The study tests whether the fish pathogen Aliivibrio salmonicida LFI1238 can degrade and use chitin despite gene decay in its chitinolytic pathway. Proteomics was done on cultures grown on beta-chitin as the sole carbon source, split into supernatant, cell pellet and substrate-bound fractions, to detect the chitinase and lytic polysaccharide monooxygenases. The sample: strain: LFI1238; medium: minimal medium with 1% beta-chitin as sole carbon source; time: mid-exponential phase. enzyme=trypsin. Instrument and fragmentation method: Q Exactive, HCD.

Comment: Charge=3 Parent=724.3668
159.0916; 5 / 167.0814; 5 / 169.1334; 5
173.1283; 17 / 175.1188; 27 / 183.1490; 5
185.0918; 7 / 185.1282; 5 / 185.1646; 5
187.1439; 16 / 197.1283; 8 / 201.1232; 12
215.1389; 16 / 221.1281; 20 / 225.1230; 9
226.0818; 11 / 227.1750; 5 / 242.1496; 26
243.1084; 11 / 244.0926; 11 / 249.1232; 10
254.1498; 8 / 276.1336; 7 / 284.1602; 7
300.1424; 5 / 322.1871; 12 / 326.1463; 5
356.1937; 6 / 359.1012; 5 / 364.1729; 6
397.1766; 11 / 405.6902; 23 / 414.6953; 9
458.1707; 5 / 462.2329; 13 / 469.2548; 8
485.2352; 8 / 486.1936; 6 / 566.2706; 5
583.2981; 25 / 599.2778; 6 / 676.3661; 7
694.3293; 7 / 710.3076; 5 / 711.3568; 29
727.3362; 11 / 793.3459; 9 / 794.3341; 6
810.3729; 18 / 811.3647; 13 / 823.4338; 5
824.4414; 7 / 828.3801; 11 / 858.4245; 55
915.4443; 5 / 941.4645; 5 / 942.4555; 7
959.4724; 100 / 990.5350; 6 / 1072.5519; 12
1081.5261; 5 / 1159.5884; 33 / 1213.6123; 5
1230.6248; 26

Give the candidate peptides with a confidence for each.
  IQNENQTLASITFQNFFR | firm, 99%

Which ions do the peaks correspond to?
173.13	int SI-28
175.12	y1
185.13	int LA
187.14	int TL-28
197.13	int TL-18
201.12	int SI
215.14	int TL
221.13	int TF-28
225.12	b2-17
226.08	int NE-18
242.15	b2
243.11	int QN
244.09	int NE
249.12	int TF
276.13	int FQ
322.19	y2
356.19	b3
469.25	y3
485.24	b4
486.19	int QNEN
566.27	y4-17
583.30	y4
599.28	b5
694.33	y5-17
710.31	b6-17
711.36	y5
727.34	b6
810.37	b7-18
811.36	b7-17
828.38	b7
858.42	y6
941.46	b8
959.47	y7
1072.55	y8
1081.53	b10-18
1159.59	y9
1230.62	y10

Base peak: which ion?
What appears at m/z 959.4724 is y7, namely the last 7 residues (TFQNFFR), charge 1+.

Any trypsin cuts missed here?
No missed cleavages.